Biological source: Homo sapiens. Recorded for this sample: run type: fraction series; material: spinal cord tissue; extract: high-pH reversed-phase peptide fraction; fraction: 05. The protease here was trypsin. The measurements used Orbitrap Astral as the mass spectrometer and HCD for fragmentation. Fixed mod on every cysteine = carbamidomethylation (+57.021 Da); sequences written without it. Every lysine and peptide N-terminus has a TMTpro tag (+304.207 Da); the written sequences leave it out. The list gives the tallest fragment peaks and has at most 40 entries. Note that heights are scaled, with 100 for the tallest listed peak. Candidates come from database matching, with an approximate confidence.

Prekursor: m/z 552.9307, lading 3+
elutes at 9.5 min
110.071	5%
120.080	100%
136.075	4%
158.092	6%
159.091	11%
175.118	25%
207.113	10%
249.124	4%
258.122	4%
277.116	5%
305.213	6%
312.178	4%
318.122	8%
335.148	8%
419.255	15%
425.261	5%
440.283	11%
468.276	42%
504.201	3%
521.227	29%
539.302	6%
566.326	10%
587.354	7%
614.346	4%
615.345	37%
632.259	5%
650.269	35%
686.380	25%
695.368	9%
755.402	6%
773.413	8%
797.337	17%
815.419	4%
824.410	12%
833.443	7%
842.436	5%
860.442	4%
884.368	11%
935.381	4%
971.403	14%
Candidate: YFASSFEWCR
Assignment confidence: 0.99
Alternative assignments: none in contention
Modified residues: only the fixed ones
Chemical formula: C71[13C]7H106N16[15N]2O20S
Calculated monoisotopic mass: 1655.7727 Da
From protein: F-box only protein 2 (FBXO2, Q9UK22)
Species: Homo sapiens
Precursor neutral mass: 1655.770 Da
Residues the ladder does not order: none
Fragment ions: 175.118 is y1; 335.148 is y2; 521.227 is y3; 650.269 is y4; 797.337 is y5; 884.368 is y6; 971.403 is y7; 468.276 is b1; 615.345 is b2; 686.380 is b3; 773.413 is b4; 860.442 is b5; 158.092 is y1-NH3; 318.122 is y2-NH3; 504.201 is y3-NH3; 632.259 is y4-H2O; 755.402 is b4-H2O; 842.436 is b5-H2O; 440.283 is a1; 587.354 is a2; 249.124 is int. FE-CO; 277.116 is int. FE; 120.080 is imm F; 136.075 is imm Y; 159.091 is imm W; 305.213 is cleaved tag